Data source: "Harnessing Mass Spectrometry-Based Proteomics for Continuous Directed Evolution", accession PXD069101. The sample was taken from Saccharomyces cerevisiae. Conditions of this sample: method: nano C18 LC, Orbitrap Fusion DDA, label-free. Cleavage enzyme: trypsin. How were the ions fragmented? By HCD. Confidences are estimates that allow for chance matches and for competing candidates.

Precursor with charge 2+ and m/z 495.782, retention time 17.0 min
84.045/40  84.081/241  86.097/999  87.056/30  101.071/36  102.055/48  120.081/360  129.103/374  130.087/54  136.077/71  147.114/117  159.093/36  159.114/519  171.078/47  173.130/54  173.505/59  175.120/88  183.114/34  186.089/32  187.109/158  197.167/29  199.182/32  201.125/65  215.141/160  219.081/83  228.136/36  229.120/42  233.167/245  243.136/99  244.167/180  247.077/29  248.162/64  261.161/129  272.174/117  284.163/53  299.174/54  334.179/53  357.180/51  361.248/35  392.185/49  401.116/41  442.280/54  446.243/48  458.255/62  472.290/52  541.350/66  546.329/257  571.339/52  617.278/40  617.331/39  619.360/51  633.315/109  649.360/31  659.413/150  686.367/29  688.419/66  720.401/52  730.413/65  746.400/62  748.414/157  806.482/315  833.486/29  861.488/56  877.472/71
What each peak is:
147.114	y1 +K
244.167	y2 +P
649.360	y5 +EYL
877.472	y7 +EV
243.136	b2 +LE
129.103	y1-H2O
130.087	y1-NH3
730.413	y6-H2O
215.141	a2
392.185	internal VEY
84.045	E-H2O immonium
84.081	K-NH3 immonium
86.097	L/I immonium
102.055	E immonium
136.077	Y immonium
Peptide matches:
  LEVEYLPK [0.98]
Mods: none
Explained intensity: 37%
Backbone bonds with an ion: 5 of 7
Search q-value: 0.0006
Precursor neutral mass: 989.549 Da
Residues whose order the peaks leave open: E4-L6